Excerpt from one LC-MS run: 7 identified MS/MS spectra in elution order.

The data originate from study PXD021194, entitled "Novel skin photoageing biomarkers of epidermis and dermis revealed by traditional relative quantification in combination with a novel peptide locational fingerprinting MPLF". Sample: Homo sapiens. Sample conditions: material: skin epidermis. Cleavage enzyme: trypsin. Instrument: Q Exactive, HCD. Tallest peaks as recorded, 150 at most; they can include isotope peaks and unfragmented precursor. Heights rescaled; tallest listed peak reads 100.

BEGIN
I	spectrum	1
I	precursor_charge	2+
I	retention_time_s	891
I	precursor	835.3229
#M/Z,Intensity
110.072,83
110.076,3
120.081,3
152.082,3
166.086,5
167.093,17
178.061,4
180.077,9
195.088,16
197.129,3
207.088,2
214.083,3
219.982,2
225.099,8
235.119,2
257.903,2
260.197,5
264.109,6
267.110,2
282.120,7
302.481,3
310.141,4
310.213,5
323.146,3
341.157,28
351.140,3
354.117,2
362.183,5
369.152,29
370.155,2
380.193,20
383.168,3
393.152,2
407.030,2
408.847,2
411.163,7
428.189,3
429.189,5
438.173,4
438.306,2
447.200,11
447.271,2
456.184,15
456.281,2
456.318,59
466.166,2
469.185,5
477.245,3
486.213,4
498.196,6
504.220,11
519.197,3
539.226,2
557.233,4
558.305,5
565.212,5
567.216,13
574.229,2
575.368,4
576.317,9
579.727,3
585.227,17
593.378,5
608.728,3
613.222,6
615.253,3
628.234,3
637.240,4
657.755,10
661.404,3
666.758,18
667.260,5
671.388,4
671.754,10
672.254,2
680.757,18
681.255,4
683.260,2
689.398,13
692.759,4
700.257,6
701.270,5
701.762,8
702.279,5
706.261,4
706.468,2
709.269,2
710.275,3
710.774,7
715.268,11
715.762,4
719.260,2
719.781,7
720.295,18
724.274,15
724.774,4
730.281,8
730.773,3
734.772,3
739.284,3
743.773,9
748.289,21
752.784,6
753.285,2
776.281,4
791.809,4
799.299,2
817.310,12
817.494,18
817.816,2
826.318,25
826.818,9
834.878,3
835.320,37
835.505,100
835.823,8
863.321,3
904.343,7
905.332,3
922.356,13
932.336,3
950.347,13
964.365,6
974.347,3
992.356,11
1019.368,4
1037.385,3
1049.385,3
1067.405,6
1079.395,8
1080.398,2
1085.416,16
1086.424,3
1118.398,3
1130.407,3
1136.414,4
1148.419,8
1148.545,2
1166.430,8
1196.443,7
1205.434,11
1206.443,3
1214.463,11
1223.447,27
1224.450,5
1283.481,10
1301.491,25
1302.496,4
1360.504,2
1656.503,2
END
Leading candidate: SSGHSEYSDSEGHSGF (99%)
Bonds covered: 13 of 15
Protein match: Filaggrin-2 (FLG2, Q5D862)
Observed mass: 1668.631 Da
Annotated peaks: immonium H 110.07, immonium F 120.08, y1+ 166.09, internal GH-CO 167.09, internal GH 195.09, internal HS-H2O 207.09, b3-H2O+ 214.08, internal HS 225.10, internal SGH-H2O 264.11, internal SGH 282.12, y3+ 310.14, a4+ 341.16, b4-H2O+ 351.14, b4+ 369.15, b4+ 13C 370.16, internal GHSE 411.16, a5+ 428.19, y4-H2O+ 429.19, b5-H2O+ 438.17, y4+ 447.20, b5+ 456.18, y5-H2O+ 486.21, y5+ 504.22, b10++ 519.20, a6+ 557.23, b6-H2O+ 567.22, b6+ 585.23, y6-H2O+ 615.25, b13-H2O++ 671.75, b13-H2O++ 13C 672.25, b13++ 680.76, b13++ 13C 681.26, y7-H2O+ 702.28, y13-H2O++ 710.77, b14-H2O++ 715.27, y13++ 719.78, y7+ 720.30, b14++ 724.27, b14++ 13C 724.77, b7-H2O+ 730.28, y14-H2O++ 739.28, b15-H2O++ 743.77, b7+ 748.29, b15++ 752.78, b15++ 13C 753.29, y15++ 791.81, b8-H2O+ 817.31, precursor-H2O++ 826.32, precursor-H2O++ 13C 826.82, precursor++ 835.32, precursor++ 13C 835.82, y9-H2O+ 904.34, y9+ 922.36, b9-H2O+ 932.34, b9+ 950.35, b10-H2O+ 1019.37, b10+ 1037.39, y10-H2O+ 1067.41, y10+ 1085.42, y10+ 13C 1086.42, b11-H2O+ 1148.42, b11+ 1166.43, y11-H2O+ 1196.44, b12-H2O+ 1205.43, b12-H2O+ 13C 1206.44, y11+ 1214.46, b12+ 1223.45, b12+ 13C 1224.45, y12-H2O+ 1283.48, y12+ 1301.49, y12+ 13C 1302.50, b13+ 1360.50

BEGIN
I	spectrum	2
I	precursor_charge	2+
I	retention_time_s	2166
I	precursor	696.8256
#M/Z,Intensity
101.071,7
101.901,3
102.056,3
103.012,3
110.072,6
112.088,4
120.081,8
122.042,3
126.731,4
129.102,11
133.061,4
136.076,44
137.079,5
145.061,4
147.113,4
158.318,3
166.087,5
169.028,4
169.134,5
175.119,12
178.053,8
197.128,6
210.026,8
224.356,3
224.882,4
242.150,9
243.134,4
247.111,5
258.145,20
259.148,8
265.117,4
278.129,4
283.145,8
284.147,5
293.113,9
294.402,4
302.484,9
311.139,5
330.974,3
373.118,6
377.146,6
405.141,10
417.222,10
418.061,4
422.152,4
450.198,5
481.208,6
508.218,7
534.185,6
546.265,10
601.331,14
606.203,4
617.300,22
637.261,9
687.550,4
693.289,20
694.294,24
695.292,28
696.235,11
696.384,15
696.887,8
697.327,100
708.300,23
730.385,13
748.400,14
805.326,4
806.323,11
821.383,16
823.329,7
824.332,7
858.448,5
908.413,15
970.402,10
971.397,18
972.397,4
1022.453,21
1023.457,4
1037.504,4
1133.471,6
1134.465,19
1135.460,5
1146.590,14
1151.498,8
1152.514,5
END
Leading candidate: AGLENSLAETECR (99%)
Bonds covered: 9 of 12
Protein match: Keratin, type I cytoskeletal 15 (KRT15, P19012)
Observed mass: 1391.637 Da
Annotated peaks: a2+ 101.07, immonium E 102.06, immonium R-NH3 112.09, y1+ 175.12, b3+ 242.15, y2+ 278.13, y4+ 508.22, y5+ 637.26, y6+ 708.30, y7+ 821.38, y8+ 908.41, y9+ 1022.45, y9+ 13C 1023.46, y10-NH3+ 1134.47, y10-NH3+ 13C 1135.46, y10+ 1151.50

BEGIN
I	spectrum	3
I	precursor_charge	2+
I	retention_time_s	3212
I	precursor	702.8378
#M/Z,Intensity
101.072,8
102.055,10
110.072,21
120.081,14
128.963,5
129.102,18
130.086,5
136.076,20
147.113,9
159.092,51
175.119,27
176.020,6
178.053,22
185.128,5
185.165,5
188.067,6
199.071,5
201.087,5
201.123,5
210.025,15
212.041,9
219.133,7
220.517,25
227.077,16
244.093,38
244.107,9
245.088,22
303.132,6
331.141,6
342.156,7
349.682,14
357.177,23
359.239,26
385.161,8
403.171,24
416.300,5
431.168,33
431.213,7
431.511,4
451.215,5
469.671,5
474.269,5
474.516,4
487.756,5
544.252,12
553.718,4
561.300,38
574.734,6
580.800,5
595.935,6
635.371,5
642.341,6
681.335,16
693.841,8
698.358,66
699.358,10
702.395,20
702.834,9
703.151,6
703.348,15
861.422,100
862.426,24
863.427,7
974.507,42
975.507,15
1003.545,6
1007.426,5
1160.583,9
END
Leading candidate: [+43.0058]-GSGWLYHSDAIR (90%)
Bonds covered: 9 of 11
Protein match: Plakophilin-1 (PKP1, Q13835)
Observed mass: 1403.661 Da
Annotated peaks: immonium H 110.07, immonium Y 136.08, immonium W 159.09, y1+ 175.12, internal AI 185.13, b2+ 188.07, b3-H2O+ 227.08, internal GW 244.11, b3+ 245.09, internal SGW 331.14, y6++ 349.68, y3+ 359.24, a4+ 403.17, b4+ 431.17, y7++ 431.21, y4+ 474.27, y8++ 487.76, b5+ 544.25, y5+ 561.30, y9++ 580.80, y6-NH3+ 681.34, y6+ 698.36, y6+ 13C 699.36, precursor++ 702.83, y7+ 861.42, y7+ 13C 862.43, y7+ 13C2 863.43, y8+ 974.51, y8+ 13C 975.51, y9+ 1160.58

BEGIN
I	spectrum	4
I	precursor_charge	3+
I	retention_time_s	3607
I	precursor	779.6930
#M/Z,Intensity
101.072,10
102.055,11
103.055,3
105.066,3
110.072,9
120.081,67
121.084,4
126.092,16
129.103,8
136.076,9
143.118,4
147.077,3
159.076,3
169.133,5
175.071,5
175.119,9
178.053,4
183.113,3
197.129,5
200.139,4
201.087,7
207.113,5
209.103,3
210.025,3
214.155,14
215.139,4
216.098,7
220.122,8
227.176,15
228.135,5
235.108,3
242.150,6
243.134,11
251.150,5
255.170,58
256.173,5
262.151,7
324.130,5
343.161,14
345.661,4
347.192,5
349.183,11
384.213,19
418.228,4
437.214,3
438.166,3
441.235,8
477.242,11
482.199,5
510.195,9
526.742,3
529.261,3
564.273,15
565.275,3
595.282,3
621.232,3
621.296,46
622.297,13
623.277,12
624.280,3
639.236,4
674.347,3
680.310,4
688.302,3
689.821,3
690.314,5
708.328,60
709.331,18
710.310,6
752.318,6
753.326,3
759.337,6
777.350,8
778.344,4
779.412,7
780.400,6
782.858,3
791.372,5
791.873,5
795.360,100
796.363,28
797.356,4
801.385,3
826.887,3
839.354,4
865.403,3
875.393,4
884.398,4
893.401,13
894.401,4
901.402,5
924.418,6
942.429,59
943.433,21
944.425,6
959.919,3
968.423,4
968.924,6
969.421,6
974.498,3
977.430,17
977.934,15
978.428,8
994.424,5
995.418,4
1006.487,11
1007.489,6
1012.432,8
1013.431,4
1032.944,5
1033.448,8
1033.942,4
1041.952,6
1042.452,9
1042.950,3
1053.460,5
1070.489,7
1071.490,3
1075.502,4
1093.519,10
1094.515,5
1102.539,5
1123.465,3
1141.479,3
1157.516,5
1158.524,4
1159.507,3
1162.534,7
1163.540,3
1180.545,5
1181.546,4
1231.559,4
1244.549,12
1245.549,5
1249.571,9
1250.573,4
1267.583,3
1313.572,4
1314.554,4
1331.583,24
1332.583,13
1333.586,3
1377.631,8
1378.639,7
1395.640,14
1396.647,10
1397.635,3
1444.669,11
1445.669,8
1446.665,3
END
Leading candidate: [+27.9949]-LLEGEDAHLSSSQFSSGSQSSR (85%)
Bonds covered: 20 of 21
Protein match: Keratin, type I cytoskeletal 14 (KRT14, P02533)
Observed mass: 2336.057 Da
Annotated peaks: immonium Q 101.07, immonium E 102.06, immonium H 110.07, immonium F 120.08, immonium F 13C 121.08, internal SS-CO 147.08, internal SS 175.07, y1+ 175.12, internal FS-CO 207.11, internal AH 209.10, internal LE-CO 215.14, internal SQ 216.10, a2+ 227.18, internal FS 235.11, internal LE 243.13, internal HL 251.15, b2+ 255.17, b2+ 13C 256.17, y2+ 262.15, internal DAH 324.13, y7-H2O++ 345.66, y3+ 349.18, b3+ 384.21, internal DAHL 437.21, b4+ 441.24, y4+ 477.24, y10-H2O++ 526.74, y5+ 564.27, y5+ 13C 565.28, y6+ 621.30, y6+ 13C 622.30, y7-H2O+ 690.31, y7+ 708.33, y7+ 13C 709.33, y8-H2O+ 777.35, y15-NH3++ 782.86, y15++ 791.37, y15++ 13C 791.87, y8+ 795.36, y8+ 13C 796.36, y16++ 826.89, a8+ 865.40, b8-H2O+ 875.39, y17++ 884.40, b8+ 893.40, b8+ 13C 894.40, y9-H2O+ 924.42, y9+ 942.43, y9+ 13C 943.43, y19-H2O++ 968.42, y19-NH3++ 968.92, y19-NH3++ 13C 969.42, y19++ 977.43, y19++ 13C 977.93, y19++ 13C2 978.43, b9+ 1006.49, b9+ 13C 1007.49, y20-H2O++ 1032.94, y20-NH3++ 1033.45, y20-NH3++ 13C 1033.94, y20++ 1041.95, y20++ 13C 1042.45, y20++ 13C2 1042.95, y10-NH3+ 1053.46, y10+ 1070.49, y10+ 13C 1071.49, b10-H2O+ 1075.50, b10+ 1093.52, b10+ 13C 1094.52, y11+ 1157.52, y11+ 13C 1158.52, b11-H2O+ 1162.53, b11-H2O+ 13C 1163.54, b11+ 1180.55, b11+ 13C 1181.55, y12+ 1244.55, y12+ 13C 1245.55, b12-H2O+ 1249.57, b12-H2O+ 13C 1250.57, b12+ 1267.58, y13-H2O+ 1313.57, y13-NH3+ 1314.55, y13+ 1331.58, y13+ 13C 1332.58, y13+ 13C2 1333.59, b13-H2O+ 1377.63, b13-H2O+ 13C 1378.64, b13+ 1395.64, b13+ 13C 1396.65, y14+ 1444.67, y14+ 13C 1445.67, y14+ 13C2 1446.67

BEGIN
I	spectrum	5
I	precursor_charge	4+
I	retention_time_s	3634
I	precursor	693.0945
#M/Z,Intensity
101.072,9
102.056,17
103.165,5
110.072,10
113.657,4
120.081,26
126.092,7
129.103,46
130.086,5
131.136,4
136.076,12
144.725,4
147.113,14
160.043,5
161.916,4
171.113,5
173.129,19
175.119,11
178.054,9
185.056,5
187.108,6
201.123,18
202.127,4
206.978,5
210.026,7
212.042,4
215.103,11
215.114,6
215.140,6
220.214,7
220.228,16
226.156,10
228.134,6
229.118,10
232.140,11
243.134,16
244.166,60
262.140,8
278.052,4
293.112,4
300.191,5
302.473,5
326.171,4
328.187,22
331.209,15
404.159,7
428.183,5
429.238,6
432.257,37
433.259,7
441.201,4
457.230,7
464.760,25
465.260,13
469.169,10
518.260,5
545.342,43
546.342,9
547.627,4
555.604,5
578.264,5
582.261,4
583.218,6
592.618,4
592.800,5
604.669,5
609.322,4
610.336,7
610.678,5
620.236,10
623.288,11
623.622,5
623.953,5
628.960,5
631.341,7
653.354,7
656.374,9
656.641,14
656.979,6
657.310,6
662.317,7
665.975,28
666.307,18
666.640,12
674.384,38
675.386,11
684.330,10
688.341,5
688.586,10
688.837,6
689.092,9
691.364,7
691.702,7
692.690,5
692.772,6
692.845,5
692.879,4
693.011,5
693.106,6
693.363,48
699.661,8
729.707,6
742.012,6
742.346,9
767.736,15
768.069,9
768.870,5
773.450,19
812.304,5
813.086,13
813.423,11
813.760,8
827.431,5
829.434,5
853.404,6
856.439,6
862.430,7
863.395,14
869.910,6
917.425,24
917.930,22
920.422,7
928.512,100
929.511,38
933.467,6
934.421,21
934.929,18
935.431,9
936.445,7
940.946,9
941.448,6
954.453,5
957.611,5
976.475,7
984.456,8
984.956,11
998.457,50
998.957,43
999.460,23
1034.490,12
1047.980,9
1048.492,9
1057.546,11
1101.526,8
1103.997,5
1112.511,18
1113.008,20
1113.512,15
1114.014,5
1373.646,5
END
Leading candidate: DSEHIDDETRRALEAEQVEITVGR at M+1 (99%)
Bonds covered: 14 of 23
Protein match: Epiplakin (EPPK1, P58107)
Observed mass: 2768.349 Da (M+1 peak)
Annotated peaks: immonium Q 101.07, immonium E 102.06, immonium H 110.07, y1+ 175.12, b2-H2O+ 185.06, y2-NH3+ 215.11, y2+ 232.14, y3+ 331.21, y4+ 432.26, y4+ 13C 433.26, b4+ 469.17, y5+ 545.34, y5+ 13C 546.34, b16+++ 623.29, b16+++ 13C 623.62, b16+++ 13C2 623.95, y6-H2O+ 656.37, b17+++ 665.98, b17+++ 13C 666.31, b17+++ 13C2 666.64, y6+ 674.38, y6+ 13C 675.39, precursor-H2O++++ 688.34, precursor-NH3++++ 688.59, precursor-NH3++++ 13C 688.84, precursor-NH3++++ 13C2 689.09, y18+++ 691.36, y18+++ 13C 691.70, precursor++++ 692.85, y19+++ 729.71, b19+++ 742.01, b19+++ 13C 742.35, y7+ 773.45, b7+ 812.30, y21+++ 813.09, y21+++ 13C 813.42, y21+++ 13C2 813.76, b15++ 869.91, b16++ 934.42, b16++ 13C 934.93, b16++ 13C2 935.43, b17++ 998.46, b17++ 13C 998.96, b17++ 13C2 999.46, b18++ 1047.98, b19-NH3++ 1104.00, b19++ 1112.51, b19++ 13C 1113.01, b19++ 13C2 1113.51, b19++ 13C3 1114.01

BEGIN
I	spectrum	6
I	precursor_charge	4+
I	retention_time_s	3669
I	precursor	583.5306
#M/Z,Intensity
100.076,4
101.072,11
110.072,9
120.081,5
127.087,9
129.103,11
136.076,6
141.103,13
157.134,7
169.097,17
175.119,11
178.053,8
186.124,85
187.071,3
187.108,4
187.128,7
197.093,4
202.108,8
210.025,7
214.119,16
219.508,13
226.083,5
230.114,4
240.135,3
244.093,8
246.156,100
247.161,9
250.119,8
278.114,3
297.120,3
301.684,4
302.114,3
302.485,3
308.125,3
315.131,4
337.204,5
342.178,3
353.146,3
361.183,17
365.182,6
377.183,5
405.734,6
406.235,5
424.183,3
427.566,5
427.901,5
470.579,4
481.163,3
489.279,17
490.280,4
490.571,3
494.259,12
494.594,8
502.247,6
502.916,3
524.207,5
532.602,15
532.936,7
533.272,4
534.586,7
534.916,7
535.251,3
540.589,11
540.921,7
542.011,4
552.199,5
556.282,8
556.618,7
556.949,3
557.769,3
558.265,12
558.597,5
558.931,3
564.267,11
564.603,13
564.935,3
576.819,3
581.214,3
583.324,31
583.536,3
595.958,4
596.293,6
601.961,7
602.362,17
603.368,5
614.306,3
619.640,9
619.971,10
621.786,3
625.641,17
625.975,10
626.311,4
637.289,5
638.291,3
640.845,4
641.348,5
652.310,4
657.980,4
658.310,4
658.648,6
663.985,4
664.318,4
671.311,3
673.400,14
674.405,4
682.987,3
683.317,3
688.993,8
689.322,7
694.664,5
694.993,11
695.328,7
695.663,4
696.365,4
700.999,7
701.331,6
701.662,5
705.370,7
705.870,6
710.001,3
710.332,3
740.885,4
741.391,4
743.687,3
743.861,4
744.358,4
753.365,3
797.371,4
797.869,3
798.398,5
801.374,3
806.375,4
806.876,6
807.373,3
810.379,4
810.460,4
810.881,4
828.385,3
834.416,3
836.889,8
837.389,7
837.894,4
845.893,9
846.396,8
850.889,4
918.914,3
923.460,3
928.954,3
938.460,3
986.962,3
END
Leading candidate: NVQDAIADAEQRGEHALKDAR with an aluminium ion in place of three protons (+23.958 Da) (unlocalised) (90%)
Protein match: Keratin, type II cytoskeletal 2 epidermal (KRT2, P35908)
Observed mass: 2330.093 Da
Annotated peaks: immonium Q 101.07, immonium H 110.07, y1+ 175.12, a2+ 186.12, internal AD 187.07, a2+ 13C 187.13, b2-NH3+ 197.09, b2+ 214.12, y2+ 246.16, y2+ 13C 247.16, y5++ 301.68, y6++ 337.20, b3+ 342.18, y3+ 361.18, y7++ 405.73, y7++ 13C 406.24, y11+++ 427.57, y11+++ 13C 427.90, y12+++ 470.58, b4+ 481.16, y4+ 489.28, y4+ 13C 490.28, y13+++ 494.26, y13+++ 13C 494.59, a5+ 524.21, y14+++ 532.60, y14+++ 13C 532.94, y14+++ 13C2 533.27, b5+ 552.20, y15+++ 556.28, y15+++ 13C 556.62, y15+++ 13C2 556.95, y10++ 576.82, precursor++++ 583.54, y5+ 602.36, y5+ 13C 603.37, y11++ 640.85, y11++ 13C 641.35, y18+++ 663.99, y18+++ 13C 664.32, y6+ 673.40, y6+ 13C 674.41, y12-H2O++ 696.37, y12++ 705.37, y12++ 13C 705.87, y13++ 740.89, y13++ 13C 741.39, y14++ 798.40, y7+ 810.46, y18-NH3++ 986.96

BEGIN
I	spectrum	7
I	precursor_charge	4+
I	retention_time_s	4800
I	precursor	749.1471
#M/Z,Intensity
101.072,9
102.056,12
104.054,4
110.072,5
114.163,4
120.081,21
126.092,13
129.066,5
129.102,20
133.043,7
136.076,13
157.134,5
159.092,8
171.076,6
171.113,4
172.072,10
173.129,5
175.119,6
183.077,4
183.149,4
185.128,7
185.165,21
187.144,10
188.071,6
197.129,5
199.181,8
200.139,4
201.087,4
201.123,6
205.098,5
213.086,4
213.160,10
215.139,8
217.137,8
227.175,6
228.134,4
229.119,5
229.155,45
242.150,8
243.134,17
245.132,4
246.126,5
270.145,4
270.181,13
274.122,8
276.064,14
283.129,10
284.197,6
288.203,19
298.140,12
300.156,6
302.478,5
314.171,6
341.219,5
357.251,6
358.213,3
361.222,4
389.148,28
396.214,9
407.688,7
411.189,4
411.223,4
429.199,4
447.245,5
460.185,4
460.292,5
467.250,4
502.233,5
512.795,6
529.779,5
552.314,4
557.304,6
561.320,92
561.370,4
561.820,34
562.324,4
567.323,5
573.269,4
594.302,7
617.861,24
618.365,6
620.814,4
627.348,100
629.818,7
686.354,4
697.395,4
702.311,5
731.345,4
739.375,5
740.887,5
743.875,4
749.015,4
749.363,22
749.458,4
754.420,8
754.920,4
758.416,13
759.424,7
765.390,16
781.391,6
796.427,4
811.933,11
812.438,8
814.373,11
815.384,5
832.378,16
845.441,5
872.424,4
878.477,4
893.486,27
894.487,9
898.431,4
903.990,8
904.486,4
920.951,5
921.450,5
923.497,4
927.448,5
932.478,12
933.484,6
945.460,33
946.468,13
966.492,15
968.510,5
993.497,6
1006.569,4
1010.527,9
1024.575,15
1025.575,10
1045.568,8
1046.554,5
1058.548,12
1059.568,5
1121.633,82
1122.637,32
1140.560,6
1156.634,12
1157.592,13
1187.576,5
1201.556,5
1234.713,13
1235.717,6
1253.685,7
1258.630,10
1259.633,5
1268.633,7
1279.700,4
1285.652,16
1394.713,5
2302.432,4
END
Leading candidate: KDGNASGTTLLEALDC[+57.0215]ILPPTRPTDKPL (90%)
Bonds covered: 13 of 27
Observed mass: 2992.559 Da
Annotated peaks: immonium E 102.06, immonium C(cam) 133.04, y2+ 229.16, internal ALD 300.16, internal LEA 314.17, y3+ 357.25, internal LDC[+57.0215] 389.15, b9-H2O++ 407.69, internal EALD 429.20, internal ALDC[+57.0215] 460.19, internal LDC[+57.0215]I 502.23, y9++ 512.80, b11++ 529.78, y10-H2O++ 552.31, y10++ 561.32, y10++ 13C 561.82, y10++ 13C2 562.32, b6+ 573.27, b12++ 594.30, y11++ 617.86, y11++ 13C 618.37, b13-H2O++ 620.81, b13++ 629.82, b14++ 686.35, b15++ 743.88, y13++ 754.42, y13++ 13C 754.92, y14++ 811.93, y14++ 13C 812.44, b9-H2O+ 814.37, b9-H2O+ 13C 815.38, b9+ 832.38, y16++ 903.99, y16++ 13C 904.49, b10-H2O+ 927.45, b10+ 945.46, b10+ 13C 946.47, y17++ 968.51, y9-H2O+ 1006.57, y9+ 1024.58, y9+ 13C 1025.58, b11+ 1058.55, y10+ 1121.63, y10+ 13C 1122.64, b12+ 1187.58, y11+ 1234.71, y11+ 13C 1235.72, b13+ 1258.63, b13+ 13C 1259.63